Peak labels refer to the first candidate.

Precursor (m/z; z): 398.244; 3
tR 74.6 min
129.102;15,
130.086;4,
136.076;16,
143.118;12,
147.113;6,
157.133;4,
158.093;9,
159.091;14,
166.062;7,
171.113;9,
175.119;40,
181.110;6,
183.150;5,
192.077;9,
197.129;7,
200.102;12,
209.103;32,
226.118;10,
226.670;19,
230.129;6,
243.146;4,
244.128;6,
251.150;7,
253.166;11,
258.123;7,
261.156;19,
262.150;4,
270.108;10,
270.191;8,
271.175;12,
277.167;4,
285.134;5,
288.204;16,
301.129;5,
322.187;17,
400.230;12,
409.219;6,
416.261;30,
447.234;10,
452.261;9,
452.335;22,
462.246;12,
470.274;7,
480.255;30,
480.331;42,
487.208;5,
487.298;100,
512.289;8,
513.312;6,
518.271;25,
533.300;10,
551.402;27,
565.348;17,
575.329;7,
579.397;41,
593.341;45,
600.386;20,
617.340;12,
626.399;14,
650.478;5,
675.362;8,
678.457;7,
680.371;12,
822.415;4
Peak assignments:
| m/z | ion |
|---|---|
| 175.119 | y1 +R |
| 288.204 | y2 +L |
| 416.261 | y3 +Q |
| 487.298 | y4 +A |
| 600.386 | y5 +I |
| 209.103 | b2 +AH |
| 322.187 | b3 +L |
| 480.255 | b5 +TG |
| 593.341 | b6 +L |
| 158.093 | y1-NH3 |
| 270.191 | y2-H2O |
| 271.175 | y2-NH3 |
| 470.274 | y4-NH3 |
| 462.246 | b5-H2O |
| 575.329 | b6-H2O |
| 181.110 | a2 |
| 452.261 | a5 |
| 565.348 | a6 |
| 143.118 | GL-CO internal |
| 171.113 | GL internal |
| 200.102 | AQ internal |
| 251.150 | HL internal |
| 409.219 | HLTG internal |
Top hit: AHLTGLIAQLR [very high]
Modified residues: none
Formula: C53H93N17O14
Intensity explained: 50%
Cleavages seen: 8 of 10
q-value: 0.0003
Source protein: 8-amino-7-oxononanoate synthase (bioF, Q1LS75)
Measured neutral mass: 1191.710 Da

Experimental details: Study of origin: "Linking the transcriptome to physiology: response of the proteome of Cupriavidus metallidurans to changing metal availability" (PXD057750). Sample species: Cupriavidus metallidurans CH34. Experimental condition: medium: Tris-buffered mineral salt medium with sodium gluconate. Protease used: trypsin. Note that the data were acquired on Orbitrap Exploris 480 with HCD fragmentation.